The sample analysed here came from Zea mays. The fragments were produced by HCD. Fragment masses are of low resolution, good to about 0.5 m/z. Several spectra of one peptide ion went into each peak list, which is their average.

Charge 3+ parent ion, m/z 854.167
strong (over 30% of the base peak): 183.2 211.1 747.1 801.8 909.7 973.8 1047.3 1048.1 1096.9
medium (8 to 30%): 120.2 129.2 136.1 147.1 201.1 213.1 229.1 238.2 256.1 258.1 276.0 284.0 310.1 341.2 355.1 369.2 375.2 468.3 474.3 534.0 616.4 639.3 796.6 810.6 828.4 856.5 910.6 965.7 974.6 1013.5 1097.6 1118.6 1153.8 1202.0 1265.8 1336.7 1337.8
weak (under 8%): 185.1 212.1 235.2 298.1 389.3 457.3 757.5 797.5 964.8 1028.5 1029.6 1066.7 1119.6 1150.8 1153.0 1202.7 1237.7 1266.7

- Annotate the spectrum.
  y1 = 147.1 | y2 = 276.0 | y3 = 375.2 | y4 = 474.3 | y6 = 616.4 | y8 = 828.4 | y11 = 1013.5 | y14 = 1336.7 | y15(2+) = 747.1 | y16(2+) = 796.6 | y18(2+) = 909.7 | y19(2+) = 973.8 | y20(2+) = 1047.3 | y21(2+) = 1096.9 | y22(2+) = 1153.0 | y23(2+) = 1202.0 | y23(3+) = 801.8 | b3 = 256.1 | b4 = 369.2 | b4(2+) = 185.1 | b5 = 468.3 | b8 = 856.5 | y2-18 = 258.1 | y4-17 = 457.3 | a4 = 341.2 | imm. F = 120.2 | y14 iso1 = 1337.8

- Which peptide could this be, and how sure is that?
  ASPLVFQLLVRPLLGGAPDAAVVEK (99%)

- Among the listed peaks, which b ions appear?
  b3, b4, b5 and b8.

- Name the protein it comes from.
  Glutathione S-transferase 3 (GST3, P04907), residues 111 to 135.